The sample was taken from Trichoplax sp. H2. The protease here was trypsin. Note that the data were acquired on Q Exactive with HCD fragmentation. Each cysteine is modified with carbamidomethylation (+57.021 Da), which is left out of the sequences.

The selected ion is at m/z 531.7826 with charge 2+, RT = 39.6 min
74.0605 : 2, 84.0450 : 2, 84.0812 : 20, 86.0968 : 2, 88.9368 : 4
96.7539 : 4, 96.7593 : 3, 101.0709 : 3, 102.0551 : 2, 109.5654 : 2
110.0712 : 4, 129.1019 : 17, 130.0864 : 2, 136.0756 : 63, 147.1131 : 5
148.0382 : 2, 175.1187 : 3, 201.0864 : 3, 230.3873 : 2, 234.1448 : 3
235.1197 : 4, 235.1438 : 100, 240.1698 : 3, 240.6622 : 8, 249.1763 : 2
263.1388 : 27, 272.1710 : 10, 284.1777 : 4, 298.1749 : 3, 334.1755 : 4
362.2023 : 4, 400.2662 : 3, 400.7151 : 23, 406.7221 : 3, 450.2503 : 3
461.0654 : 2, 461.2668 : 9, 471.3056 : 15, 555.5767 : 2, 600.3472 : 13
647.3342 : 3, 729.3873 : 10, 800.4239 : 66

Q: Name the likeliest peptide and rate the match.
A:
#1 YVAEEAKPR [very strong, 99%]

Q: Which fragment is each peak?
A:
* 84.0450 = E-H2O immonium
* 84.0812 = K-NH3 immonium
* 102.0551 = E immonium
* 136.0756 = Y immonium
* 175.1187 = y1
* 201.0864 = internal AE
* 235.1438 = a2
* 263.1388 = b2
* 272.1710 = y2
* 334.1755 = b3
* 400.2662 = y3
* 400.7151 = y7 2+
* 450.2503 = y8 2+
* 471.3056 = y4
* 600.3472 = y5
* 729.3873 = y6
* 800.4239 = y7

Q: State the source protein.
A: Uncharacterized protein (TRIADDRAFT_27419, B3S1B7, Trichoplax adhaerens), residues 339 to 347.

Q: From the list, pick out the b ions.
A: b2 and b3.

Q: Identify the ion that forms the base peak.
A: At m/z 235.1438 the ion is a2, which denotes the first 2 residues (YV), charge 1+, minus CO.